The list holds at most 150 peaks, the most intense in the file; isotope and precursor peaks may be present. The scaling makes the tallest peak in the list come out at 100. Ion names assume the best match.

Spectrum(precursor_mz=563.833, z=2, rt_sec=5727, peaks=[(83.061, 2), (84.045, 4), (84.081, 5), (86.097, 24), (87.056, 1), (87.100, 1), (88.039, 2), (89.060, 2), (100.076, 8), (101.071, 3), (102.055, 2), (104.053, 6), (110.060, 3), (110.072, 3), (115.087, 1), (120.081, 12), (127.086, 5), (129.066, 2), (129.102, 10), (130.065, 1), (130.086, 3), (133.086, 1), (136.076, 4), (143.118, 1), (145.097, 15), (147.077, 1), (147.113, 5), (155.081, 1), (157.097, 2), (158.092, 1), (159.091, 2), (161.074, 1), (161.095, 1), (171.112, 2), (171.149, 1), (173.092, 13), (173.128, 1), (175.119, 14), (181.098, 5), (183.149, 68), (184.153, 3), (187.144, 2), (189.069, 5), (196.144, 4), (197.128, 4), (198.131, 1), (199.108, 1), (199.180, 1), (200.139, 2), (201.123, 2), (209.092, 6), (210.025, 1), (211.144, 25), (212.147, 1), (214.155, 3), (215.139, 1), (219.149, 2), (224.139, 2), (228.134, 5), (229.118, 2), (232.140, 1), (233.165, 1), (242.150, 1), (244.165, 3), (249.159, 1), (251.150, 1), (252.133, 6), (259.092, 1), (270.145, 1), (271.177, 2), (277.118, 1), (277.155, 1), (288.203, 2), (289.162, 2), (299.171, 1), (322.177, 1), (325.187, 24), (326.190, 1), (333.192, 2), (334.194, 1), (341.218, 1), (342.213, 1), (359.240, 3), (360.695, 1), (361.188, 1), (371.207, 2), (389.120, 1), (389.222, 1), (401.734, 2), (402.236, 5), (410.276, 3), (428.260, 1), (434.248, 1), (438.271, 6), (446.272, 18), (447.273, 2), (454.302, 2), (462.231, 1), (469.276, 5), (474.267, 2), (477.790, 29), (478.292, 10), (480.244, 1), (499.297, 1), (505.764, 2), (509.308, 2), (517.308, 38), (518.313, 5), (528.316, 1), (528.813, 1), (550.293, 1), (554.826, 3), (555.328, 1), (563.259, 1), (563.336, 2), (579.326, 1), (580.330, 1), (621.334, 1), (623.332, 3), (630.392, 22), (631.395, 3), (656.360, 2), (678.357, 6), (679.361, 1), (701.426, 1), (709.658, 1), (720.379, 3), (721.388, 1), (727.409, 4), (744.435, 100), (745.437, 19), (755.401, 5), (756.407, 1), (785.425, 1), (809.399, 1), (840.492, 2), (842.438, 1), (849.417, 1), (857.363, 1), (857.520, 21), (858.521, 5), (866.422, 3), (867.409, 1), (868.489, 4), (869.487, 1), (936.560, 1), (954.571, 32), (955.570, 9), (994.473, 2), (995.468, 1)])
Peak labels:
* 175.119 = y1+ +R
* 288.203 = y2+ +I
* 359.240 = y3+ +A
* 446.272 = y4+ +S
* 517.308 = y5+ +A
* 630.392 = y6+ +L
* 744.435 = y7+ +N
* 857.520 = y8+ +I
* 954.571 = y9+ +P
* 477.790 = y9++
* 528.316 = y10++ +T
* 173.092 = b2+ +AT
* 270.145 = b3+ +P
* 158.092 = y1-NH3+
* 271.177 = y2-NH3+
* 342.213 = y3-NH3+
* 428.260 = y4-H2O+
* 499.297 = y5-H2O+
* 727.409 = y7-NH3+
* 840.492 = y8-NH3+
* 936.560 = y9-H2O+
* 469.276 = y9-NH3++
* 155.081 = b2-H2O+
* 252.133 = b3-H2O+
* 480.244 = b5-NH3+
* 145.097 = a2+
* 242.150 = a3+
* 554.826 = precursor-H2O++
* 171.112 = internal TP-CO
* 181.098 = internal TP-H2O
* 183.149 = internal PI-CO
* 199.108 = internal TP
* 200.139 = internal IN-CO
* 211.144 = internal PI
* 228.134 = internal IN
* 299.171 = internal NLA
* 325.187 = internal PIN
* 341.218 = internal INL
* 438.271 = internal PINL
* 509.308 = internal PINLA
* 86.097 = imm(L/I)
* 87.056 = imm(N)
* 87.100 = imm(L/I) isotope
* 184.153 = internal PI-CO isotope
* 212.147 = internal PI isotope
* 326.190 = internal PIN isotope
* 447.273 = y4+ isotope
* 478.292 = y9++ isotope
* 518.313 = y5+ isotope
* 528.813 = y10++ isotope
* 555.328 = precursor-H2O++ isotope
* 631.395 = y6+ isotope
* 745.437 = y7+ isotope
* 858.521 = y8+ isotope
* 955.570 = y9+ isotope
Peptide: ATPINLASAIR
Reliability: 0.99
Theoretical neutral mass: 1125.6506 Da
Explained intensity: 74%
Bonds covered: 10 of 10
Protein: RNA polymerase II elongation factor ELL (Ell, O08856)
Protein positions: 179-189
Organism: Mus musculus
Observed mass: 1125.651 Da
Order not fixed by the main ion series: none

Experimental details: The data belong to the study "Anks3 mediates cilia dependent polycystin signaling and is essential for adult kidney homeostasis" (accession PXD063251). Sample organism: Mus musculus. Sample details: strain: Pkd1 flox/flox; Pax8rtTA; TetOCre; material: primary kidney cell culture; extract: anti-Anks3 immunoprecipitate, 75 kDa gel band. For digestion, trypsin was used. MS instrument: Q Exactive Plus.